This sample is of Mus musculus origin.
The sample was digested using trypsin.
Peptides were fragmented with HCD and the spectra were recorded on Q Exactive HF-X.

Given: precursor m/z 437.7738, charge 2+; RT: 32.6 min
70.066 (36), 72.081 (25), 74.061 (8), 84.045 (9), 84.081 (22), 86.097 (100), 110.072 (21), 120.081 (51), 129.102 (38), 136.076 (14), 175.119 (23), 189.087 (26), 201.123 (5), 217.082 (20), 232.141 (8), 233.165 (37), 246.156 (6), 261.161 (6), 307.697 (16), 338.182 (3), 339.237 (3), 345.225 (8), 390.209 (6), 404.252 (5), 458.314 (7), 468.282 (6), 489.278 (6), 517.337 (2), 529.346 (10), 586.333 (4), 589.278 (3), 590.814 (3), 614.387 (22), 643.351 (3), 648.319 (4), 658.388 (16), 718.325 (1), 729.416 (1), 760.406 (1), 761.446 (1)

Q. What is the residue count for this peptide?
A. A total of 7 residues.

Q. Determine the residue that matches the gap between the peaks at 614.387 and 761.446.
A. Difference 147.059, in line with phenylalanine (F) (residue mass 147.068).

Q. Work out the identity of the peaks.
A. 404.252 is y(3)+ +KEK, 517.337 is y(4)+ +L, 614.387 is y(5)+ +P, 307.697 is y(5)++, 761.446 is y(6)+ +F, 261.161 is b(2)+ +LF, 129.102 is y(1)-H2O+, 233.165 is a(2)+, 339.237 is internal PLK, 468.282 is internal PLKE, 70.066 is imm(P), 84.045 is imm(E-H2O), 84.081 is imm(K-NH3), 86.097 is imm(L/I), 120.081 is imm(F)

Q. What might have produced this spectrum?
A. LFPLKEK
Confidence: fairly confident, 95%

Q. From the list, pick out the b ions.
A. b2.

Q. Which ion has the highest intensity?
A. m/z 86.097 is labelled imm(L/I), which refers to the immonium ion of leucine or isoleucine.

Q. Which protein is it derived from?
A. Germinal-center associated nuclear protein (Mcm3ap, Q9WUU9), residues 507 to 513.

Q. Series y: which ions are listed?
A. y3, y4, y5 and y6.